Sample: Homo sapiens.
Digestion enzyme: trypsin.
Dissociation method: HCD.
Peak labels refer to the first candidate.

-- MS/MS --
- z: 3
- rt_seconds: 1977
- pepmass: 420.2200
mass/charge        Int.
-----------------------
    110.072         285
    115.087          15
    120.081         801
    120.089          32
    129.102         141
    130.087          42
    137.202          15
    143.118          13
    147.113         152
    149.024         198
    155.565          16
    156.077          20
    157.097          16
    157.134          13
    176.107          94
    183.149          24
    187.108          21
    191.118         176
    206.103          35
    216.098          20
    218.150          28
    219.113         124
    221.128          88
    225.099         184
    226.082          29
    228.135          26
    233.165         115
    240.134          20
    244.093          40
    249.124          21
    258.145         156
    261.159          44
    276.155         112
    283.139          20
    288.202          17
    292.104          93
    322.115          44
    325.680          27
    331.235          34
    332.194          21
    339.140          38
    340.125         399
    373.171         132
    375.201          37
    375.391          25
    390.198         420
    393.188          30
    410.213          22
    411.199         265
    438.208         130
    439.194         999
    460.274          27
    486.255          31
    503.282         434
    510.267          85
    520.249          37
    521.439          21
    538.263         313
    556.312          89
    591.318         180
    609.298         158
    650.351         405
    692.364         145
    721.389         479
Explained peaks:
ion	m/z
y1 +K	147.113
y2 +E	276.155
y3 +N	390.198
y4 +I	503.282
y5 +F	650.351
y5++	325.680
y6 +A	721.389
b2 +HS	225.099
b3 +N(+0.98)	340.125
b4 +V	439.194
b5 +V	538.263
b6 +A	609.298
y1-H2O	129.102
y1-NH3	130.087
y2-H2O	258.145
y3-NH3	373.171
y4-NH3	486.255
b3-H2O	322.115
b5-H2O	520.249
a4	411.199
a5	510.267
internal-AF-CO	191.118
internal-NE-CO	216.098
internal-AF	219.113
internal-NE-H2O	226.082
internal-IN	228.135
internal-FI-CO	233.165
internal-NE	244.093
internal-FI	261.159
internal-FIN	375.201
imm(H)	110.072
imm(F)	120.081
First choice: HSN(+0.98)VVAFINEK
Estimated confidence: 99%
Modifications: deamidation on N3; Chemical formula: C56H87N15O18; Calculated monoisotopic mass: 1257.6354 Da; Precursor error: +2.2 ppm; Share of listed intensity explained: 81%; Cleavages seen: 9 of 10; Protein match: Testis-expressed protein 13A (TEX13A, Q9BXU3); Residues: 14-24; Precursor neutral mass: 1257.638 Da; Stretches of unproven order: H1-S2